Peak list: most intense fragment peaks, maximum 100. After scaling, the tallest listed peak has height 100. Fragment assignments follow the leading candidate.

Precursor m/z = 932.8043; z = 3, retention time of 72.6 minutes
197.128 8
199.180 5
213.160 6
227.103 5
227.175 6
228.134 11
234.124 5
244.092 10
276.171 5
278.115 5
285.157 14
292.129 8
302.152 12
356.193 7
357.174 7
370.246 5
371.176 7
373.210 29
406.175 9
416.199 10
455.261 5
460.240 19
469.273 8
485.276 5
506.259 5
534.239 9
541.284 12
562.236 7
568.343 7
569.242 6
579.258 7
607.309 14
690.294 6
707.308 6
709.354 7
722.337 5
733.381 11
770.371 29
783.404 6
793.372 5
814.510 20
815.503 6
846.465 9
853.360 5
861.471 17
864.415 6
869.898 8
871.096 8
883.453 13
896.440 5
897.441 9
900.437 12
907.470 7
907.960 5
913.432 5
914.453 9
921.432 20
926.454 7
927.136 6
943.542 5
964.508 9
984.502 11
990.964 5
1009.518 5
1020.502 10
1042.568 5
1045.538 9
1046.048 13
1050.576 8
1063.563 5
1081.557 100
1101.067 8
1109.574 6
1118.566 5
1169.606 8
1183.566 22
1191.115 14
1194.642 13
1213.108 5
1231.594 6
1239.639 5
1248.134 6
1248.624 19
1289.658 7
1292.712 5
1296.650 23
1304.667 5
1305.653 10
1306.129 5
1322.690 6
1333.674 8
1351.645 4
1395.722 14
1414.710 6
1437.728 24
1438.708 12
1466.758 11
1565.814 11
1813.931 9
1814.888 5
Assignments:
- 373.210: y3
- 460.240: y4
- 607.309: y5
- 770.371: y6
- 883.453: y7
- 984.502: y8
- 1081.557: y9
- 541.284: y9++
- 1194.642: y10
- 1322.690: y11
- 1437.728: y12
- 1565.814: y13
- 783.404: y13++
- 1813.931: y15
- 907.470: y15++
- 1045.538: y17++
- 1109.574: y18++
- 1191.115: y19++
- 1248.134: y20++
- 1304.667: y21++
- 302.152: b3
- 416.199: b4
- 579.258: b5
- 707.308: b6
- 1231.594: b10
- 1305.653: y11-NH3
- 1101.067: y18-NH3++
- 562.236: b5-NH3
- 690.294: b6-NH3
- 853.360: b7-NH3
- 793.372: b13-NH3++
- 927.136: parent-NH3+++
- 227.103: internal-PE
- 228.134: internal-IN
- 244.092: internal-N[+0.9840]Q
- 276.171: internal-FK
- 278.115: internal-NY
- 285.157: internal-GIN
- 292.129: internal-YQ
- 357.174: internal-N[+0.9840]QL
- 406.175: internal-NYQ
- 506.259: internal-QYIT
- 709.354: internal-PTIYFS
- 1046.048: y17++ isotope
Candidate peptides:
  MGINYQYITFKN[+0.9840]QLPTIYFSPEK - 0.90
  MGINYQYITFKNQ[+0.9840]LPTIYFSPEK - 0.10
Precursor mass error: +1.1 ppm
Matched intensity: 53%
Backbone bonds with an ion: 17 of 22
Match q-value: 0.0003
Observed mass: 2795.391 Da
Residues the ladder does not order: M1-G2, Y7-I8, T9-F10, P21-K23

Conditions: Source species: Maribacter sp. MAR_2009_72. The sample: strain: MAR_2009_72 (DSM 29384); material: cells; medium: HaHa_100V with 0.3 g/L casamino acids; treatment: galactose; dose: 2 g/L; time: harvest at OD600 0.25. Digested with trypsin. Fragmentation by HCD; spectra measured on Q Exactive HF.